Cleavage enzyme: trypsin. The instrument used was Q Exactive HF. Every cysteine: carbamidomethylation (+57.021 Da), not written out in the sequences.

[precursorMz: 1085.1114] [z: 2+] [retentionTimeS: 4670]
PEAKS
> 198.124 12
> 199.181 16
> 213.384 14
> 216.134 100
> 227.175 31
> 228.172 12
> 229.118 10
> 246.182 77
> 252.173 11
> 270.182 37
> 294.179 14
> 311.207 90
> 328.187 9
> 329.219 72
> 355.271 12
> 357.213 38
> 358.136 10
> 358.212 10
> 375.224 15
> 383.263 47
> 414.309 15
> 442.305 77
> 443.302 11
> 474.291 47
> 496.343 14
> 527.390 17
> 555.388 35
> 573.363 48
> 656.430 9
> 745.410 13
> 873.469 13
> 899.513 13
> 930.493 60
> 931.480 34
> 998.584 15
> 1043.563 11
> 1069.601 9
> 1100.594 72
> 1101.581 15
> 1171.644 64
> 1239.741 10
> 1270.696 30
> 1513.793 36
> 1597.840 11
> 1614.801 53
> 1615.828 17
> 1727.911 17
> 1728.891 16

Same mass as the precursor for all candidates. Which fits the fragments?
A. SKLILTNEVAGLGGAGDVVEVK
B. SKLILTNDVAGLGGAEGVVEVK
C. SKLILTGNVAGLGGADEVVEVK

A, i.e. SKLILTNEVAGLGGAGDVVEVK.

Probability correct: 99%
Ion assignments: 246.182 [y2]; 375.224 [y3]; 474.291 [y4]; 573.363 [y5]; 745.410 [y7]; 873.469 [y9]; 930.493 [y10]; 1043.563 [y11]; 1100.594 [y12]; 1171.644 [y13]; 1270.696 [y14]; 1513.793 [y16]; 1614.801 [y17]; 1727.911 [y18]; 216.134 [b2]; 329.219 [b3]; 442.305 [b4]; 555.388 [b5]; 656.430 [b6]; 899.513 [b8]; 998.584 [b9]; 1239.741 [b12]; 228.172 [y2-H2O]; 357.213 [y3-H2O]; 198.124 [b2-H2O]; 311.207 [b3-H2O]; 414.309 [a4]; 527.390 [a5]; 199.181 [LI-CO internal]; 227.175 [LI internal]; 229.118 [EV internal]; 328.187 [VVE internal]; 355.271 [KLI internal]